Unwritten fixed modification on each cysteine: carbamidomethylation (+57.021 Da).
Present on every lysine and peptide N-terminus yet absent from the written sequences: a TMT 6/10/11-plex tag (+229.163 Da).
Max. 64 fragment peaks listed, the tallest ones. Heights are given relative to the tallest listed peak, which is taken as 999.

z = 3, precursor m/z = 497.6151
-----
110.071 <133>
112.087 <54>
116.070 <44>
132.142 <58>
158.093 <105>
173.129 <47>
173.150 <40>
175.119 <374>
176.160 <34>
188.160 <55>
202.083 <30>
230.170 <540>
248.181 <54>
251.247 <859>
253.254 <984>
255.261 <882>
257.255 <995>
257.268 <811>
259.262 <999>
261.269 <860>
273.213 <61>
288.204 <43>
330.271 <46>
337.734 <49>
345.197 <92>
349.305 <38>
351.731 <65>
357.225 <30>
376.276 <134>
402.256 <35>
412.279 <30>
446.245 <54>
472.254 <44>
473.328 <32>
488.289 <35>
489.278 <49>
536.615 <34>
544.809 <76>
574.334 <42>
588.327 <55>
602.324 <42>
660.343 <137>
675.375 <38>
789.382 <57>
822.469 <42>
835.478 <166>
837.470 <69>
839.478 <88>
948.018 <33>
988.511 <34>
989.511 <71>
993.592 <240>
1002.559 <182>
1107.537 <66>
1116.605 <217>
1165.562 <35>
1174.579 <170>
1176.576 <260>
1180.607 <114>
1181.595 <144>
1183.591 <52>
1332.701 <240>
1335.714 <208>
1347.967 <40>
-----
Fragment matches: 112.09 [immonium R-NH3], 158.09 [y1-NH3], 175.12 [y1], 230.17 [tag ion], 288.20 [y2], 345.20 [b1], 351.73 [b2²⁺], 357.23 [y3-H2O], 472.25 [y4-NH3], 489.28 [y4], 602.32 [b7²⁺], 660.34 [y6], 789.38 [y7], 1002.56 [b5], 1116.61 [b6]
Rank 1: DKEGNNSLR - 0.90
Modified residues: only the fixed ones
Elemental formula: C56[13C]8H109N17[15N]2O21
Theoretical neutral mass: 1489.8254 Da
Precursor mass error: -1.3 ppm
Intensity explained: 17%
Cleavages seen: 7 of 8
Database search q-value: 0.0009
From protein: A-kinase anchor protein 1, mitochondrial (MGAL_10B020435, A0A8B6EB81)
Species: Mytilus galloprovincialis
Precursor neutral mass: 1489.823 Da
Order not shown by the fragments: G4-N5

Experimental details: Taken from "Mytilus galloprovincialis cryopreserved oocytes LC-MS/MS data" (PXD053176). Derived from Mytilus galloprovincialis. Recorded for this sample: material: oocytes; multiplexed conditions: seawater control, DMSO 1.5 M, ethylene glycol 1.5 M, each cryoprotectant with flash freezing or monitored slow freezing; fraction: 3. Proteins were digested with trypsin. Spectrometer: LTQ Orbitrap Elite.